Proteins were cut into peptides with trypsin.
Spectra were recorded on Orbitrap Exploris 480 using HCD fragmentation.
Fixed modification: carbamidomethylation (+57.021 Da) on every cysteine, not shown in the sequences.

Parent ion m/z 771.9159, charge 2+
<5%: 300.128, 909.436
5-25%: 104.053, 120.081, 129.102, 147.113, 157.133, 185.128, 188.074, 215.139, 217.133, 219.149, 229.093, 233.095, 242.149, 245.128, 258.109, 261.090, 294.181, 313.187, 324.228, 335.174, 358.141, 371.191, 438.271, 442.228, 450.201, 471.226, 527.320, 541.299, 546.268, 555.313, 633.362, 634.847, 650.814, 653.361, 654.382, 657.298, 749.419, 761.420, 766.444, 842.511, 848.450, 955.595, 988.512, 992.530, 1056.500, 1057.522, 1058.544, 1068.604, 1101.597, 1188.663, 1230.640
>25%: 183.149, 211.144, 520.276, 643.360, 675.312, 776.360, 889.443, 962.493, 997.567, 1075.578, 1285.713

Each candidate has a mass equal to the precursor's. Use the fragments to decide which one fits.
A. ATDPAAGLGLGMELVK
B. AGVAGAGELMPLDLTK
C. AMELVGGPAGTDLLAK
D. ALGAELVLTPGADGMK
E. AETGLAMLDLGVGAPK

D; ALGAELVLTPGADGMK. Matching the b and y ions to the spectrum gives 1 for A, 1 for B, 1 for C, 15 for D and 1 for E.

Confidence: very strong
Marked peaks: 104.053 [immonium M], 129.102 [y1-H2O], 147.113 [y1], 157.133 [a2], 185.128 [b2], 242.149 [b3], 258.109 [int(GAE)], 313.187 [b4], 335.174 [y3], 371.191 [int(LGAE)], 442.228 [b5], 450.201 [y4], 527.320 [a6], 555.313 [b6], 654.382 [b7], 657.298 [y7-H2O], 675.312 [y7], 776.360 [y8], 889.443 [y9], 988.512 [y10], 1101.597 [y11], 1230.640 [y12]